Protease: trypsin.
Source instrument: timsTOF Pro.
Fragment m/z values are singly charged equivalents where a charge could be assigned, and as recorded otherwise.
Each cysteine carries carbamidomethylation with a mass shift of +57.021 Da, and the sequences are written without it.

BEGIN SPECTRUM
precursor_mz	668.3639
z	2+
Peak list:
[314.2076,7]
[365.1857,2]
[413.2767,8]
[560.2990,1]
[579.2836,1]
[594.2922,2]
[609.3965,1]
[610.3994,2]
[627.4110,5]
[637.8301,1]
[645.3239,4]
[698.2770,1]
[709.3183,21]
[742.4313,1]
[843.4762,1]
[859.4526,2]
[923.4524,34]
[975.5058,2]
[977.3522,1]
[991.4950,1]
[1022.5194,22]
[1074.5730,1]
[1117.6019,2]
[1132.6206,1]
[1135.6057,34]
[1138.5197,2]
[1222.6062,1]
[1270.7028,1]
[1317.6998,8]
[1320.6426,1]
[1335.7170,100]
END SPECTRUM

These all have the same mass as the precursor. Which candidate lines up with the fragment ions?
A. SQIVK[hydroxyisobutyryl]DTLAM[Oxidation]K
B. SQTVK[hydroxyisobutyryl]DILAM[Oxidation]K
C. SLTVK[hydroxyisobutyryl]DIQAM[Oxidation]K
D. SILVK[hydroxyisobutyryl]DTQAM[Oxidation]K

D (SILVK[hydroxyisobutyryl]DTQAM[Oxidation]K).

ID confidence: 90%
Assigned peaks:
* 314.2076 = b3+
* 365.1857 = y3+
* 413.2767 = b4+
* 594.2922 = y5+
* 609.3965 = b5-H2O+
* 627.4110 = b5+
* 645.3239 = y6-CH4SO+
* 709.3183 = y6+
* 742.4313 = b6+
* 843.4762 = b7+
* 859.4526 = y7-CH4SO+
* 923.4524 = y7+
* 1022.5194 = y8+
* 1117.6019 = y9-H2O+
* 1135.6057 = y9+
* 1335.7170 = p+